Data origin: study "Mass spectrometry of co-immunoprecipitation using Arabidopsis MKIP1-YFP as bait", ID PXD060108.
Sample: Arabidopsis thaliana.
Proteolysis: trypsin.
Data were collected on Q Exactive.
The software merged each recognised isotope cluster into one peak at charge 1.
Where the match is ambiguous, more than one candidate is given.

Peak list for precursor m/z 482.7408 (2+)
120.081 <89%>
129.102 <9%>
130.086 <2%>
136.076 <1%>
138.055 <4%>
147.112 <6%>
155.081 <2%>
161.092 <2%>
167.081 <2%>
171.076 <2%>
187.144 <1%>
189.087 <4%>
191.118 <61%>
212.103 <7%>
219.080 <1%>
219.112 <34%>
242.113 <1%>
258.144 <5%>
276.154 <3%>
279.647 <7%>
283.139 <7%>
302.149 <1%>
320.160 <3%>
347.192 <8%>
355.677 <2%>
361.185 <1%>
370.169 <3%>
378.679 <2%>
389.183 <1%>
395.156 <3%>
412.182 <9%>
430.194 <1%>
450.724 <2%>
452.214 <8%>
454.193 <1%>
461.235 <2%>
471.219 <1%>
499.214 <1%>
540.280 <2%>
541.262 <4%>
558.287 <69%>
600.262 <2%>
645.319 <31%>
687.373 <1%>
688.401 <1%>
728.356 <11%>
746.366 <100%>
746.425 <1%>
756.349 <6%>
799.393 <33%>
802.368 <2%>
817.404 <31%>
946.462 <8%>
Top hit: FATSPNAEK
Confidence: 99%
PTMs: none | Molecular formula: C42H65N11O15 | Error: +0.9 ppm | Measured neutral mass: 963.467 Da | Order not fixed by the main ion series: none
Peak assignments: 147.11 (y1), 276.15 (y2), 347.19 (y3), 461.24 (y4), 558.29 (y5), 279.65 (y5^2), 645.32 (y6), 746.37 (y7), 817.40 (y8), 219.11 (b2), 320.16 (b3), 129.10 (y1-H2O), 130.09 (y1-NH3), 258.14 (y2-H2O), 540.28 (y5-H2O), 541.26 (y5-NH3), 728.36 (y7-H2O), 799.39 (y8-H2O), 302.15 (b3-H2O), 389.18 (b4-H2O), 191.12 (a2), 161.09 (internal-TS-CO), 171.08 (internal-TS-H2O), 189.09 (internal-TS), 212.10 (internal-PN), 283.14 (internal-PNA), 370.17 (internal-SPNA), 412.18 (internal-PNAE), 120.08 (immonium F)